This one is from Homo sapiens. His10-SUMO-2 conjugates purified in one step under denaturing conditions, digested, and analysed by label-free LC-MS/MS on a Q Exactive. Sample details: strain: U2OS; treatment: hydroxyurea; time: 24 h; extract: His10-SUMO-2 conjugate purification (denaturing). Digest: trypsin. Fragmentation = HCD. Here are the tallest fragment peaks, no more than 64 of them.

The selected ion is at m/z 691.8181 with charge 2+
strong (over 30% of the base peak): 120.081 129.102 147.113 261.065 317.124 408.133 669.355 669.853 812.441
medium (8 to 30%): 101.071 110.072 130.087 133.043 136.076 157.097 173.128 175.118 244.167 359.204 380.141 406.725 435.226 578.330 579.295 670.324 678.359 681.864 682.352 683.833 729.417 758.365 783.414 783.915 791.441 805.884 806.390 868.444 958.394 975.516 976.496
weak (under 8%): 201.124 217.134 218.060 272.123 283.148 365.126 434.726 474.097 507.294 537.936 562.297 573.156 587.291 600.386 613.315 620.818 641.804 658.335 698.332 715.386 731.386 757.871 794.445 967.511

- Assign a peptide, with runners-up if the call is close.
  [Carbamyl]-GC[Carbamidomethyl]FYPHAFNVK (confidence 99%)

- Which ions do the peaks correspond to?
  [(110.072, "imm H"), (120.081, "imm F"), (129.102, "y1-H2O+"), (130.087, "y1-NH3+"), (133.043, "imm C(cam)"), (136.076, "imm Y"), (147.113, "y1+"), (261.065, "b2+"), (380.141, "a3+"), (406.725, "y7++"), (408.133, "b3+"), (507.294, "y4+"), (578.330, "y5+"), (641.804, "y10++"), (715.386, "y6+"), (812.441, "y7+"), (975.516, "y8+")]